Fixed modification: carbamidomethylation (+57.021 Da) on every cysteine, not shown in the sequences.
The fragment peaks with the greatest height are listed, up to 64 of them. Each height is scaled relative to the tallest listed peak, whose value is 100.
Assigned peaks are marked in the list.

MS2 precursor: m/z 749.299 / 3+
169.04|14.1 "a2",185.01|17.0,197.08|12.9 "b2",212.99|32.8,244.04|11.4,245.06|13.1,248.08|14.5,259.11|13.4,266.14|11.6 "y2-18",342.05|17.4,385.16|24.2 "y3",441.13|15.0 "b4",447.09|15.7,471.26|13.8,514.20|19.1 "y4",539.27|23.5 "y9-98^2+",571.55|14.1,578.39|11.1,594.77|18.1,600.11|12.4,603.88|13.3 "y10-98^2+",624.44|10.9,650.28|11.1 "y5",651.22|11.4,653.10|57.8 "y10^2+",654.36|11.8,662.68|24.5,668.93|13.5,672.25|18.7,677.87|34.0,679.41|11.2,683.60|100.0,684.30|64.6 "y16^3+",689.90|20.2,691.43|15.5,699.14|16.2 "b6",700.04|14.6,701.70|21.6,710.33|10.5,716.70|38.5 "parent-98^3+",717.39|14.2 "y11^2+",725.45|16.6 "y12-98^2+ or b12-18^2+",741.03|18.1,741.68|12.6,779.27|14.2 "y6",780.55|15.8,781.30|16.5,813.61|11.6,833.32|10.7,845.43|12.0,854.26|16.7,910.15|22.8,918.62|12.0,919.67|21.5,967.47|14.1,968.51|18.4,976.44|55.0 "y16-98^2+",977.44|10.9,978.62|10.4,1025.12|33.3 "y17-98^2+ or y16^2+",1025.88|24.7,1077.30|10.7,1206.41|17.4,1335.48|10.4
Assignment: VPDEEENEES(ph)DNEK(+8)ETEK(+8)
Confidence in the match: almost certain
Other candidates: none found
Chemical formula: C73[13C]12H133N18[15N]4O46P; Protein: DNA topoisomerase 2-alpha (TOP2A, P11388); Protein positions: 1097-1114; Species: Homo sapiens; Neutral mass: 2244.875 Da

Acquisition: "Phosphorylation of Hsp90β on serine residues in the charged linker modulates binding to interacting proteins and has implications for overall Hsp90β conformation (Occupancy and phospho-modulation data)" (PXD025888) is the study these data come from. Sample from Homo sapiens. The mass spectrometer used for acquisition was Orbitrap Fusion. Fragment tolerance: 0.5 m/z.